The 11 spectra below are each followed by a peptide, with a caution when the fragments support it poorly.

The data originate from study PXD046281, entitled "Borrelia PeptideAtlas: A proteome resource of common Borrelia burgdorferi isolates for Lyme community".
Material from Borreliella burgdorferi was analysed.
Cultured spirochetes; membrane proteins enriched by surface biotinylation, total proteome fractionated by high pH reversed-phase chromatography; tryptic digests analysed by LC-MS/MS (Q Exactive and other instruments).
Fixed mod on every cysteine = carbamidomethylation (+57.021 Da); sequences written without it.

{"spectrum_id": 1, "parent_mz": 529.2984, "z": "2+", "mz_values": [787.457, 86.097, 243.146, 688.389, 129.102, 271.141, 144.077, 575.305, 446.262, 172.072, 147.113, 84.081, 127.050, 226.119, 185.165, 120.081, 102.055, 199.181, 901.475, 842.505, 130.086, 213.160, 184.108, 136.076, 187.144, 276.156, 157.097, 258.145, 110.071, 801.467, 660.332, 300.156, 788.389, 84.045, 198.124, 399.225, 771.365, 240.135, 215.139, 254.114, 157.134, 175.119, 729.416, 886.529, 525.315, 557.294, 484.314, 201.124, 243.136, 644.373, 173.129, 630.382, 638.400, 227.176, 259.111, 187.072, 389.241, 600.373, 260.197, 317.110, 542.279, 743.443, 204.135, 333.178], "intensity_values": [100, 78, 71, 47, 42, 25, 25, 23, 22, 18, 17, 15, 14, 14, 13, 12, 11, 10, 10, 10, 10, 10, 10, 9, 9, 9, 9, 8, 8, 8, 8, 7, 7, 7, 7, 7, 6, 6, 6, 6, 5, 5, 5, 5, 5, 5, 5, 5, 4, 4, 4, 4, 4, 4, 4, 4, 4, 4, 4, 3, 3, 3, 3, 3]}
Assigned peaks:
y1	147.11
y2	276.16
y5	575.31
y6	688.39
y7	787.46
y1-H2O	129.10
y1-NH3	130.09
y2-H2O	258.15
y5-H2O	557.29
a2	243.14
internal GLE	300.16
imm(E-H2O)	84.05
imm(K-NH3)	84.08
imm(L/I)	86.10
imm(E)	102.06
Possible identities:
#1 (ac)-LDVIGLEEK	highly likely

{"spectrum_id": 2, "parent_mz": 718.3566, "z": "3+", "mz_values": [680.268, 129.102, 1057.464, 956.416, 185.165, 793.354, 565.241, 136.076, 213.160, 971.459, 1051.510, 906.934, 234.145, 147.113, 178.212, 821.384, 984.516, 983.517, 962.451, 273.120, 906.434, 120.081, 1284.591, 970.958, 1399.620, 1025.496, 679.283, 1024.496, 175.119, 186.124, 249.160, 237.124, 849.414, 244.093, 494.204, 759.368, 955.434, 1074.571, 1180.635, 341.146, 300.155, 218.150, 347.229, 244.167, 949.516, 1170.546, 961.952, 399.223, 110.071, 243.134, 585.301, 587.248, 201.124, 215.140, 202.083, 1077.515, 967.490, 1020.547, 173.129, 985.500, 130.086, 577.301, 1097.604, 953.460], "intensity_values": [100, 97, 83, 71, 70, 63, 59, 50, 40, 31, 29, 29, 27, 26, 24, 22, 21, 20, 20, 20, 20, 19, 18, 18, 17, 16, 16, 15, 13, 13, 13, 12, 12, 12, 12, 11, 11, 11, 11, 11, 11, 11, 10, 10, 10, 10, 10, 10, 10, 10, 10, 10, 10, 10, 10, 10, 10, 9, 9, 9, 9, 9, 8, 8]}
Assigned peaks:
y1	175.12
y6	679.28
y8	955.43
y11	1284.59
y12	1399.62
y15²⁺	821.38
y17²⁺	906.43
y18²⁺	970.96
b2	213.16
b4	399.22
b10	984.52
y18-H2O²⁺	961.95
y18-NH3²⁺	962.45
b12-H2O	1180.64
a2	185.17
internal LEG	300.16
imm(Y)	136.08
y17²⁺ isotope	906.93
y18²⁺ isotope	971.46
Possible identities:
#1 VLEGLGGKDN(deam)ITYIDACASR	almost certain

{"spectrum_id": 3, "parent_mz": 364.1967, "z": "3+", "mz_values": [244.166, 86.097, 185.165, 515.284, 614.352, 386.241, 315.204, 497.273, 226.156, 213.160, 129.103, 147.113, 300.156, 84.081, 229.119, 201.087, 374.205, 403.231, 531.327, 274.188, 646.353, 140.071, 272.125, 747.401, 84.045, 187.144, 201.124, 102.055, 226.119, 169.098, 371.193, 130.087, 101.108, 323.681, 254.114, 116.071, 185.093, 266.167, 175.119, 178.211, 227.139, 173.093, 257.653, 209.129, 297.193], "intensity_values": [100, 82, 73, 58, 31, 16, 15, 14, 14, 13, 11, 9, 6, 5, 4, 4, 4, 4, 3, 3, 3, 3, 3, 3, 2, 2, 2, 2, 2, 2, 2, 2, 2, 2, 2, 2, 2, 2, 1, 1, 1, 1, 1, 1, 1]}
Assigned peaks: no ion series assigned
Possible identities: unidentified

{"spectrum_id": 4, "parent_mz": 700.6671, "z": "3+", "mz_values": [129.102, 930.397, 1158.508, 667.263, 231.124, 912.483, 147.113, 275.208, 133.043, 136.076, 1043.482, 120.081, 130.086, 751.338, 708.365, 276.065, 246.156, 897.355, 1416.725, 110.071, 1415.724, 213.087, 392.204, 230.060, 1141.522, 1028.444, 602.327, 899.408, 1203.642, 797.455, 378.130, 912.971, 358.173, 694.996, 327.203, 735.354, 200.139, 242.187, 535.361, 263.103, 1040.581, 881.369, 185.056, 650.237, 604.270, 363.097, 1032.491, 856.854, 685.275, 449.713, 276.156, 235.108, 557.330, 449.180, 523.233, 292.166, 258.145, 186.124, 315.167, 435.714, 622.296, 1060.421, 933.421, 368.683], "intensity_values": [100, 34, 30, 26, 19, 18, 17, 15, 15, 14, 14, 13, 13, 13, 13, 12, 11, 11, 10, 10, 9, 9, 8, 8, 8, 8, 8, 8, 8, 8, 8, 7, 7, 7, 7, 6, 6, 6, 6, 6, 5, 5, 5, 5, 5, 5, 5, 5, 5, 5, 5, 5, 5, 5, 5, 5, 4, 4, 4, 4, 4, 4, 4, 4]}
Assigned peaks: no ion series assigned
Possible identities: no peptide assigned

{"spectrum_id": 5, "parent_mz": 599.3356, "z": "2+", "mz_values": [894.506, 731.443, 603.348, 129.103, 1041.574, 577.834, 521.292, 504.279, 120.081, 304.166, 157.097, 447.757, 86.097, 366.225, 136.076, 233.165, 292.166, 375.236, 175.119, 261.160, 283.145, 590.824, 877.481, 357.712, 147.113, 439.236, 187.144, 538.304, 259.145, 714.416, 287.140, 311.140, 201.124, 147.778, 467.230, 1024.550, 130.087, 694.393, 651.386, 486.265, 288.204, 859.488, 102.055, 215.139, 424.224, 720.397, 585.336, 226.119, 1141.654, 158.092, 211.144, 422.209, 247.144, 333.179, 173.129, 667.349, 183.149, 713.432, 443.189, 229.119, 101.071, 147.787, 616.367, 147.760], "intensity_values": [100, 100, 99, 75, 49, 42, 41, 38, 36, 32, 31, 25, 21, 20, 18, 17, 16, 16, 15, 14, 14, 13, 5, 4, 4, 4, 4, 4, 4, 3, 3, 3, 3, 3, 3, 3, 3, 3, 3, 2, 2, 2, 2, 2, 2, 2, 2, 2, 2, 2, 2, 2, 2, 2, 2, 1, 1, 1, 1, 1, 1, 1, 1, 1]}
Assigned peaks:
y1	175.12
y2	288.20
y3	375.24
y4	504.28
y5	603.35
y6	731.44
y6²⁺	366.23
y7	894.51
y7²⁺	447.76
y8	1041.57
y8²⁺	521.29
y1-NH3	158.09
y4-H2O	486.27
y5-H2O	585.34
y6-H2O	713.43
y6-NH3	714.42
y6-NH3²⁺	357.71
y7-NH3	877.48
y8-NH3	1024.55
internal SI-CO	173.13
internal SI	201.12
internal VE	229.12
internal FY-CO	283.15
internal YK	292.17
internal FY	311.14
internal FYK	439.24
internal FYKV	538.30
imm(L/I)	86.10
imm(E)	102.06
imm(F)	120.08
imm(Y)	136.08
Possible identities:
#1 (ac)-IFYKVESIR with an M+1 precursor	highly likely

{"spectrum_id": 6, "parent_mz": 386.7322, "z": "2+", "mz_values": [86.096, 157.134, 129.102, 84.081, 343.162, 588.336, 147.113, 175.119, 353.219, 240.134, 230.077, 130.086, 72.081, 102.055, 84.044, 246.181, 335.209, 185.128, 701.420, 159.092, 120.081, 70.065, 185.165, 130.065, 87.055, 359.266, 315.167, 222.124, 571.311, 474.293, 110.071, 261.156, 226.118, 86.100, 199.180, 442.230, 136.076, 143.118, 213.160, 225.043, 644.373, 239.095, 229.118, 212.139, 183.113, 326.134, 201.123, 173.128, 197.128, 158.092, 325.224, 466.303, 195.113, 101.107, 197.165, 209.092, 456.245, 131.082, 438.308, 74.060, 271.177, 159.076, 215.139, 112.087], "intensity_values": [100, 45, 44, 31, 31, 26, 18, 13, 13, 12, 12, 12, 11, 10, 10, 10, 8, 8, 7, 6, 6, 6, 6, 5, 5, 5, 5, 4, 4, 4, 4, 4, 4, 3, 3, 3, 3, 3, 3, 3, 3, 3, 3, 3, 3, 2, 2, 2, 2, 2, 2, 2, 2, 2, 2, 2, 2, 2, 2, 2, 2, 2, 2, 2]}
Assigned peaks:
y1	147.11
y2	246.18
b2	230.08
b3	343.16
b4	456.25
y1-H2O	129.10
y1-NH3	130.09
b3-NH3	326.13
a1	87.06
a3	315.17
imm(V)	72.08
imm(K-NH3)	84.08
imm(L/I)	86.10
imm(K)	101.11
Possible identities:
#1 NN(deam)ILAVK	about even
#2 N(deam)NILAVK	about even
These differ only in where the modification sits.

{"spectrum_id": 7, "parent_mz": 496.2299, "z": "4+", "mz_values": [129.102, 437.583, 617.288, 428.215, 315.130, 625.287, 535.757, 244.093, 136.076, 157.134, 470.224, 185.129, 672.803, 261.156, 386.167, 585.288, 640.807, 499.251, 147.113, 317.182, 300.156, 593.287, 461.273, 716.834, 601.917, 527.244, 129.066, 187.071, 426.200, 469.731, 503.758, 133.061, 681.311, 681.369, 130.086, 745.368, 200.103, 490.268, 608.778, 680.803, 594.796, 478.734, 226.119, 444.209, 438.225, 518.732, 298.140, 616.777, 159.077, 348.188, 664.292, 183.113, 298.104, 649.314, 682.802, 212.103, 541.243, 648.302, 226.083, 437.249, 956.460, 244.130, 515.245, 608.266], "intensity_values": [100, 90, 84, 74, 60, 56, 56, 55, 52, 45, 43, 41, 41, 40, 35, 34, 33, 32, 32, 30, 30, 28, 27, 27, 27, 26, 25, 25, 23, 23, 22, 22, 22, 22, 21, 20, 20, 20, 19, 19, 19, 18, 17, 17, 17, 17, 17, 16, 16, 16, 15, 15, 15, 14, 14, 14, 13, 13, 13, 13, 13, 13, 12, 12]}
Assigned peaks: no ion series assigned
Possible identities: no confident match

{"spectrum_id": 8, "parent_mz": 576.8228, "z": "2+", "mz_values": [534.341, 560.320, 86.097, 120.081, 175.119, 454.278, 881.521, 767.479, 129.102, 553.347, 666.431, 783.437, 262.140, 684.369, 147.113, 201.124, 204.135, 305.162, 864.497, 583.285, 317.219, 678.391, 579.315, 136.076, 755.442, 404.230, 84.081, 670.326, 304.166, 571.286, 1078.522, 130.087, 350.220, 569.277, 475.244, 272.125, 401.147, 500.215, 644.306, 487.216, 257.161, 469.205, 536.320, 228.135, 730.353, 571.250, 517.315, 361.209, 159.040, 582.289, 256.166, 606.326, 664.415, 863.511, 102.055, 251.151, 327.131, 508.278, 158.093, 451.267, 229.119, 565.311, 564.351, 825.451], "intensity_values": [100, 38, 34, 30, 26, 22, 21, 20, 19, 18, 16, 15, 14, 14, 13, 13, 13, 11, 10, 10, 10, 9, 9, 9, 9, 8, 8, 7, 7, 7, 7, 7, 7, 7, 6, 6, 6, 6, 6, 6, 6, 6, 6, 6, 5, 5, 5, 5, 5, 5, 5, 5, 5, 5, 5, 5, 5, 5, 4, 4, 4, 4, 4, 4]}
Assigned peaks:
y1	147.11
y2	204.14
y3	317.22
y4	454.28
y5	553.35
y6	666.43
y7	767.48
y8	881.52
y1-H2O	129.10
y1-NH3	130.09
y5-NH3	536.32
y8-H2O	863.51
y8-NH3	864.50
internal LVH	350.22
internal TLVH	451.27
imm(K-NH3)	84.08
imm(L/I)	86.10
Possible identities:
#1 (ac)-DLNTLVHIGK with an M+1 precursor	highly likely

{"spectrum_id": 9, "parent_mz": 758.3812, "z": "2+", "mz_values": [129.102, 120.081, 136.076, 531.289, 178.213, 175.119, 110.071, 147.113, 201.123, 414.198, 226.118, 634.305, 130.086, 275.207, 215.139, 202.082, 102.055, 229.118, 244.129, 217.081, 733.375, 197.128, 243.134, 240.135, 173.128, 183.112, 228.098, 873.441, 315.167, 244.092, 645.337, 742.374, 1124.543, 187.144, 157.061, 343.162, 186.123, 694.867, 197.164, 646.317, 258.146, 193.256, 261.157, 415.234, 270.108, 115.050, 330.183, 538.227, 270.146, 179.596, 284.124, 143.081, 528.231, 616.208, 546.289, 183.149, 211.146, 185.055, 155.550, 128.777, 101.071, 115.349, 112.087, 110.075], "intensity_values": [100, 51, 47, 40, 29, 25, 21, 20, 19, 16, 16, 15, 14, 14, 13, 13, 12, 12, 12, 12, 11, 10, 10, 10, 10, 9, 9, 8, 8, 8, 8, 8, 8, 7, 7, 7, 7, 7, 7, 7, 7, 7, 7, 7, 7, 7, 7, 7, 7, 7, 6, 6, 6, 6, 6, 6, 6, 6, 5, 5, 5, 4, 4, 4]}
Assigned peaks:
y1	147.11
y2	261.16
y5	546.29
y6²⁺	330.18
y1-H2O	129.10
y1-NH3	130.09
y2-NH3	244.13
b2-NH3	226.12
imm(Y)	136.08
Possible identities:
#1 KNS(ph)ILGYLGLN(deam)NK with an M+1 precursor	less likely
#2 KN(deam)S(ph)ILGYLGLNN(deam)K	less likely
#3 KN(deam)S(ph)ILGYLGLN(deam)NK	less likely
#4 KN(deam)SILGY(ph)LGLN(deam)NK	less likely

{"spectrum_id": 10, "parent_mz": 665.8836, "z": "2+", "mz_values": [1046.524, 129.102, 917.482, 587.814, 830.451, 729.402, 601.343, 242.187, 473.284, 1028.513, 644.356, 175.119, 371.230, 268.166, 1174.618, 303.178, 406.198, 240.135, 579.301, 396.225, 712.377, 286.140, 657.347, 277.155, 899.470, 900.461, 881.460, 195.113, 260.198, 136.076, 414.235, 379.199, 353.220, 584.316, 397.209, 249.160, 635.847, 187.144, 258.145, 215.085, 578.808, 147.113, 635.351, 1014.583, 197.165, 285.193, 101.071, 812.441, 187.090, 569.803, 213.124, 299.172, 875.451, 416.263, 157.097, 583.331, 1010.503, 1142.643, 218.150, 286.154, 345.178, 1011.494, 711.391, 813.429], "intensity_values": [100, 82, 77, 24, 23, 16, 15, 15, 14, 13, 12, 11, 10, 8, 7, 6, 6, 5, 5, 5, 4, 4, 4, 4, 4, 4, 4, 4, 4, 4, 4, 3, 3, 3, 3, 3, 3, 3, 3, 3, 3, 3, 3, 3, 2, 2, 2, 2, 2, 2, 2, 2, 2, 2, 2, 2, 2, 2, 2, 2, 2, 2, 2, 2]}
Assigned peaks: no ion series assigned
Possible identities: unidentified

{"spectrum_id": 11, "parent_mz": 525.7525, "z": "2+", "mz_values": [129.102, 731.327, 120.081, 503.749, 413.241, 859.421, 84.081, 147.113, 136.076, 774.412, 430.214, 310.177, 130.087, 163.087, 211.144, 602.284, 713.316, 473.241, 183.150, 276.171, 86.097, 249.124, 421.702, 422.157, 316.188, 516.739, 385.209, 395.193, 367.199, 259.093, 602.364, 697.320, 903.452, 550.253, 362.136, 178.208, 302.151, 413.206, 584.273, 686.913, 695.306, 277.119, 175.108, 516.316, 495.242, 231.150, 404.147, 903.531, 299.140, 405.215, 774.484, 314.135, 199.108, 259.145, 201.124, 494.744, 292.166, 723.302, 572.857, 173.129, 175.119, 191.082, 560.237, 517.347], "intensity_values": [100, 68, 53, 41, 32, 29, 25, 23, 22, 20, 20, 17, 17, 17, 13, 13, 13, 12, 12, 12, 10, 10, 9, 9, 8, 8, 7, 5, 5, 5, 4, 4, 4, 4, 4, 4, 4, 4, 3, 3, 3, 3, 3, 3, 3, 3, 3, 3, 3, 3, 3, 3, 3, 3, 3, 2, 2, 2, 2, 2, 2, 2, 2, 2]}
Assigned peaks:
y1	147.11
y2	310.18
y4	602.28
y5	731.33
y6	859.42
y6²⁺	430.21
y1-H2O	129.10
y1-NH3	130.09
y2-H2O	292.17
y4-H2O	584.27
y5-H2O	713.32
y6-NH3²⁺	421.70
internal EYE-H2O	404.15
internal EYE	422.16
internal KEYE	550.25
imm(K-NH3)	84.08
imm(F)	120.08
imm(Y)	136.08
Possible identities:
#1 (ac)-FKEYEYK with an M+2 precursor	highly likely